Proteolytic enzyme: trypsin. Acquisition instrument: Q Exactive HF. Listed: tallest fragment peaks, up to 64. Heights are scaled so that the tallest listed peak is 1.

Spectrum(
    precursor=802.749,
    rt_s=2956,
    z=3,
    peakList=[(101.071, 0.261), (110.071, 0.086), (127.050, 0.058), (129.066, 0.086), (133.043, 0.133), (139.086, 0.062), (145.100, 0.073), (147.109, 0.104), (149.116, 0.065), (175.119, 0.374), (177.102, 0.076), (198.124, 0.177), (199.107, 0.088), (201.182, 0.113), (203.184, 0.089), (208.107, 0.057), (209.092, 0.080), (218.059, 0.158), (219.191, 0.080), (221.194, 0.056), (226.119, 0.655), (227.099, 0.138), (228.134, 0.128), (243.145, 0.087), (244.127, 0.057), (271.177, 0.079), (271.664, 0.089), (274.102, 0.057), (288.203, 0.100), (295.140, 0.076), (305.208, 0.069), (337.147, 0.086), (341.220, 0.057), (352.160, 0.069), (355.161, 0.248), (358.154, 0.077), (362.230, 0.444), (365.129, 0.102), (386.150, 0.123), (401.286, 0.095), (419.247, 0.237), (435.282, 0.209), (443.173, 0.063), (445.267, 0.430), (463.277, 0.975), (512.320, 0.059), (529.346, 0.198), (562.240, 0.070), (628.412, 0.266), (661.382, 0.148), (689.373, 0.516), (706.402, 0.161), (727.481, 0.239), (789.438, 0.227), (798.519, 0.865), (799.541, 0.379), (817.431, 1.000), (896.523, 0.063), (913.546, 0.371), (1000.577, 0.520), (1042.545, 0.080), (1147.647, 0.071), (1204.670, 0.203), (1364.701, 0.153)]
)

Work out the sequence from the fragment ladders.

Precursor record: m/z 802.749 | charge 3+ | neutral mass 2405.225 Da.

Starting from water plus a proton (19.018), the y series reads from the C-terminus:
y1 175.119: +156.101 = R
y2 288.203: +113.084 = L/I
y3 401.286: +113.083 = L/I
y4 529.346: +128.060 = Q
y5 628.412: +99.066 = V
y6 727.481: +99.069 = V
y7 798.519: +71.038 = A
y8 913.546: +115.027 = perhaps D
y9 1000.577: +87.031 = S
y10 1147.647: +147.070 = F
y11 1204.670: +57.023 = G
y12 1364.701: +160.031 = C(+57.02)
Delta (MH+ - last y): 1041.53 = a gap, left open

b-ion series, N-terminus onward, starting at 1.007 (a proton):
b1 362.230: +361.223 = G with the terminal +304.21
b2 463.277: +101.047 = T
b4 689.373: +226.096 = perhaps E + P (order unknown)
b5 817.431: +128.058 = Q
b7 1042.545: +225.114 = perhaps P + Q (order unknown)

These singly charged ions give only part of the sequence: [iTRAQ8plex]-GT[226.096]Q[225.114]C[Carbamidomethyl]GFS[115.027]AVVQLLR. Mass does not tell L from I, so L stands for either.

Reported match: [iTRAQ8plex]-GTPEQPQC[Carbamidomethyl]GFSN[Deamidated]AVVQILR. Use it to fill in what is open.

Gap 226.096 -> PE (226.095)
Gap 225.114 -> PQ (225.111)
Gap 115.027 -> N[Deamidated] (115.027)
Its calculated mass is 2405.232 Da, and the precursor gives 2405.225.

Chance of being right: 99%
Interpreted peaks: 101.071 is imm. Q, 133.043 is imm. C(cam), 175.119 is y(1), 198.124 is int. QP-CO, 199.107 is int. TP, 218.059 is int. C[Carbamidomethyl]G, 226.119 is int. QP, 228.134 is int. VQ, 271.177 is y(2)-NH3, 274.102 is int. SN[Deamidated]A, 288.203 is y(2), 337.147 is int. PEQ-H2O, 341.220 is int. VQI, 355.161 is int. PEQ, 362.230 is b(1), 365.129 is int. C[Carbamidomethyl]GF, 386.150 is int. PQC[Carbamidomethyl], 401.286 is y(3), 435.282 is a(2), 443.173 is int. PQC[Carbamidomethyl]G, 445.267 is b(2)-H2O, 463.277 is b(2), 512.320 is y(4)-NH3, 529.346 is y(4), 628.412 is y(5), 661.382 is a(4), 689.373 is b(4), 727.481 is y(6), 789.438 is a(5), 798.519 is y(7), 817.431 is b(5), 896.523 is y(8)-NH3, 913.546 is y(8), 1000.577 is y(9), 1042.545 is b(7), 1147.647 is y(10), 1204.670 is y(11), 1364.701 is y(12)